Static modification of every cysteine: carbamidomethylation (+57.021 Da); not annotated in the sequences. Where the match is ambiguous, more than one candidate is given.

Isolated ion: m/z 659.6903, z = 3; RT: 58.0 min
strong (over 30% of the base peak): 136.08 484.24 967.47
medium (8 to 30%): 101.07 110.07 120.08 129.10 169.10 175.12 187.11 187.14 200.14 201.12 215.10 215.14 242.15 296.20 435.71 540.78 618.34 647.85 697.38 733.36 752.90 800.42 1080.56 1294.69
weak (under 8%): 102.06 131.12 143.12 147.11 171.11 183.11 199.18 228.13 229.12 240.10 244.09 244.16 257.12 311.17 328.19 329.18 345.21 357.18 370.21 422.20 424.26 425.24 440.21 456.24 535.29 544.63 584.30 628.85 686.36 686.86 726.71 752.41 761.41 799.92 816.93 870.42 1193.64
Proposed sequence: VDLQQVTIIPHDEWKR [near certain]
Precursor mass error: +0.6 ppm
Organism: Homo sapiens
Precursor neutral mass: 1976.049 Da
Order not shown by the fragments: V1-D2, E13-K15
Interpreted peaks:
101.07  imm(Q)
102.06  imm(E)
110.07  imm(H)
175.12  y1+
183.11  internal-VT-H2O
187.11  a2+
187.14  internal-TI-CO
200.14  internal-QV-CO
201.12  internal-VT
215.10  b2+
215.14  internal-TI
228.13  internal-QV
229.12  internal-DL
242.15  internal-LQ
257.12  internal-QQ
311.17  internal-QVT-H2O
328.19  b3+
329.18  internal-QVT
357.18  internal-DLQ
370.21  internal-LQQ
435.71  y6++
456.24  b4+
484.24  y7++
540.78  y8++
584.30  b5+
618.34  y4+
647.85  y10++
697.38  y11++
733.36  y5+
752.41  y12-H2O++
752.90  y12-NH3++
761.41  y12++
816.93  y13-NH3++
870.42  y6+
967.47  y7+
1080.56  y8+
1193.64  y9+
1294.69  y10+

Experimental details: The sample was taken from Homo sapiens. Experimental condition: material: ejaculated spermatozoa. Cleaved with trypsin. These are HCD spectra.